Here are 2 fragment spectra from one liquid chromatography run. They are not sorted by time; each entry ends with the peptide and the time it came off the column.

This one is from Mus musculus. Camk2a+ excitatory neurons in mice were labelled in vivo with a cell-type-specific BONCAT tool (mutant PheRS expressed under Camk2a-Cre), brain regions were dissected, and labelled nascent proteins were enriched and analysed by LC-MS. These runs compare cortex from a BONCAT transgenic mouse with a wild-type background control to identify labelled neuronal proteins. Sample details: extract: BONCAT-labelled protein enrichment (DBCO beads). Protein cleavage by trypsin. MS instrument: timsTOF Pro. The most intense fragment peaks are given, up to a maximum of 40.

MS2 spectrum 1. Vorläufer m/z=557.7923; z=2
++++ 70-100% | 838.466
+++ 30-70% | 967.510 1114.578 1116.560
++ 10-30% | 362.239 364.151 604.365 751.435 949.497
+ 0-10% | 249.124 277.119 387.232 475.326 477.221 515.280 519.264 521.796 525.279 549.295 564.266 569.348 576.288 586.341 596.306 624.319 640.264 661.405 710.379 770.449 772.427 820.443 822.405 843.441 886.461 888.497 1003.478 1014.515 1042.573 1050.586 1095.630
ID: FESFEISKK, probability 99%
Annotation: a2 (249.124); b2 (277.119); y3 (362.239); b3 (364.151); y4 (475.326); y5 (604.365); b5 (640.264); y6 (751.435); y7 (838.466); y8-H2O (949.497); y8 (967.510); p (1114.578)
Eluted at 12.5 min

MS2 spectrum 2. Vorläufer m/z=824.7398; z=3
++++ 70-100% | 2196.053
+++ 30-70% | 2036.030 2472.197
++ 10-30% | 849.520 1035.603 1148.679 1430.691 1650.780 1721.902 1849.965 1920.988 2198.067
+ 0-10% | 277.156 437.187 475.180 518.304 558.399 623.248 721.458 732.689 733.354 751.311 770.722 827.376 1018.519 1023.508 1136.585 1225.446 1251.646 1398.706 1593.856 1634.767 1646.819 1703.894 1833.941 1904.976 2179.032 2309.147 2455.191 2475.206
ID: YLC[Carbamidomethyl]DAQQC[Carbamidomethyl]ADVIWQYGLLKK, probability 99%
Annotation: b2 (277.156); b3 (437.187); y8++ (518.304); y5 (558.399); b5 (623.248); y6 (721.458); y18+++ (732.689); b6 (751.311); y7 (849.520); y17++ (1018.519); y8 (1035.603); y9 (1148.679); b10 (1225.446); y13 (1593.856); y14-H2O (1703.894); y14 (1721.902); y15 (1849.965); y16 (1920.988); y17 (2036.030); y18-NH3 (2179.032); y18 (2196.053); y19 (2309.147); p (2472.197)
Eluted at 25.3 min